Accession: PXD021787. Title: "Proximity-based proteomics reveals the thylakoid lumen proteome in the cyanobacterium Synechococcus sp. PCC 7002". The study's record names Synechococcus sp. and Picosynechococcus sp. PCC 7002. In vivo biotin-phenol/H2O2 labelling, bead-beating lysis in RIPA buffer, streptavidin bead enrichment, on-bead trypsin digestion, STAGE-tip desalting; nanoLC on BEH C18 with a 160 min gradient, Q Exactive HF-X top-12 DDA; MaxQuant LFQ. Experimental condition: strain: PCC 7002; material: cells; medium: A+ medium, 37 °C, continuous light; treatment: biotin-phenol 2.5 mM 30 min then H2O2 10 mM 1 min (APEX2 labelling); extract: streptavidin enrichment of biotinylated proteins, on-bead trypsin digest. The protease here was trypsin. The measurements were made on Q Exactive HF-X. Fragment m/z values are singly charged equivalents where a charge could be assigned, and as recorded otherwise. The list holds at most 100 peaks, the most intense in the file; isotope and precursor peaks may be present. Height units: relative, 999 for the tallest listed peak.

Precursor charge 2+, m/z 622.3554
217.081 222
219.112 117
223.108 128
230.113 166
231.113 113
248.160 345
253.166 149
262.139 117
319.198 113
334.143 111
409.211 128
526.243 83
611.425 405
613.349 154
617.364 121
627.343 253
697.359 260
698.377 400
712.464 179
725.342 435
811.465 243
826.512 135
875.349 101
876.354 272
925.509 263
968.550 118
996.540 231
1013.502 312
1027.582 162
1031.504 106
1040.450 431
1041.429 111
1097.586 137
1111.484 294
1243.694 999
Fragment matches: 248.16 y2 | 319.20 y3 | 617.36 y6 | 627.34 b5 | 698.38 b6 | 811.47 b7 | 925.51 b8 | 996.54 b9 | 1097.59 b10 | 253.17 b2-NH3 | 968.55 a9 | 613.35 precursor-H2O++ | 1243.69 precursor
Rank 1: LRLEDAINATK (0.80) / LRIEDALNATK (0.20)